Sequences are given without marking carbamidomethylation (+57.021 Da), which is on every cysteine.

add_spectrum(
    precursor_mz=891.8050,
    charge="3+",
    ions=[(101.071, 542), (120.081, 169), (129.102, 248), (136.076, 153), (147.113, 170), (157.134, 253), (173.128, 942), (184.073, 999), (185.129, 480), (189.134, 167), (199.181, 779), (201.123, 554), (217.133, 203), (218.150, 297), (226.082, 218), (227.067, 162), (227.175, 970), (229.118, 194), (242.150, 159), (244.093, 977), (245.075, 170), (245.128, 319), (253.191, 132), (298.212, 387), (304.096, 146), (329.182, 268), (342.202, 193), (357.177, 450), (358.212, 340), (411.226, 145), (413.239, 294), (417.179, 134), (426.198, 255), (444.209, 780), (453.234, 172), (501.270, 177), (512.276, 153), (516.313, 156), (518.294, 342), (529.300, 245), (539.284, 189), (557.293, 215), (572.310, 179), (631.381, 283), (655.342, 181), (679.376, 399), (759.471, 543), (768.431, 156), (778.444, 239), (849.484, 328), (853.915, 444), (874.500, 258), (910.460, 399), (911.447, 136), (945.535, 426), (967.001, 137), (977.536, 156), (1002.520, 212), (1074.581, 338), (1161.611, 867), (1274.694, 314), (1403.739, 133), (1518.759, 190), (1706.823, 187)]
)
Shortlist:
* SLQDIIAILGMDELSEADKLTVER(me)	low
* SLQDIIAILGMDELSEADKLTVE(me)R	very low
The doubt is over which residue is modified.
Source protein: ATP synthase subunit beta, mitochondrial (atp-2, P23704) | Protein positions: 421-444 | Organism: Neurospora crassa | Observed mass: 2672.393 Da
Matched peaks (first sequence):
244.09: internal QD
227.18: internal II
173.13: a2
1161.61: y10
444.21: b4
199.18: internal II-CO
201.12: b2
759.47: y6
101.07: imm Q
185.13: internal IA
357.18: internal LQD
853.92: y15++
945.54: y8
910.46: y16++
298.21: internal IIA
518.29: y4
1074.58: y9
1274.69: y11
413.24: internal DIIA
631.38: y5
329.18: b3
874.50: y7
426.20: b4-H2O
157.13: internal IA-CO
529.30: a5
557.29: b5
1002.52: y18++
229.12: internal DI
342.20: internal DII
1518.76: y13
539.28: b5-H2O
1706.82: y15
501.27: y4-NH3
245.08: internal DE
189.13: y1
227.07: internal DE-H2O
242.15: internal LQ
304.10: internal GMD
967.00: y17++
417.18: internal LGMD
1403.74: y12

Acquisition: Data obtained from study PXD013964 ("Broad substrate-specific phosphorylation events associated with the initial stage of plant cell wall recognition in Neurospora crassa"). Taxonomy: Neurospora crassa. Experimental condition: strain: FGSC 2489; genotype: wild type; medium: Vogel's salts, pre-grown on 2% sucrose; treatment: glucomannodextrins; dose: 2 mM; time: 2 minute. The proteins underwent trypsin digestion. What were the spectra measured on? Q Exactive.